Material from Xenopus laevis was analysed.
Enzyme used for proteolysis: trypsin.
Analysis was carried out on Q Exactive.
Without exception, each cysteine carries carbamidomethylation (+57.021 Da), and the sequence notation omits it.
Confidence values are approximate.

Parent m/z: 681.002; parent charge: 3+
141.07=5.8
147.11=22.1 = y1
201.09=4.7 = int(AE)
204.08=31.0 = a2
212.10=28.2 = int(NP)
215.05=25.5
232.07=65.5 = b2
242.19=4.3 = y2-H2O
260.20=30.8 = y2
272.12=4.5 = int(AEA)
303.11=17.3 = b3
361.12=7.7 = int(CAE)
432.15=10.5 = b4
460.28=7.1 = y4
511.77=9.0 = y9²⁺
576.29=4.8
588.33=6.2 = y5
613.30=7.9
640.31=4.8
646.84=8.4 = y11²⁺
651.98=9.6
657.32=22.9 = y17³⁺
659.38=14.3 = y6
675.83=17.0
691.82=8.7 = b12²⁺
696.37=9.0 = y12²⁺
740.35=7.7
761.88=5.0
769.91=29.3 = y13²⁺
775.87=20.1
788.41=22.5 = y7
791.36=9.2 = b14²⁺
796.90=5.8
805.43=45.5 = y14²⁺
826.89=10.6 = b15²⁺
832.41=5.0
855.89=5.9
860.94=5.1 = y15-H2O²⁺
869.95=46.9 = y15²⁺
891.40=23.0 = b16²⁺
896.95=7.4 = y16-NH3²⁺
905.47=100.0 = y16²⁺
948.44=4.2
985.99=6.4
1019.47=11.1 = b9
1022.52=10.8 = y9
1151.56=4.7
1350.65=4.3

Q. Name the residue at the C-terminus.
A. Lysine, symbol K.

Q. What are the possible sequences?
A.
1. ACAEAFVRNPHEAQAELK | 99%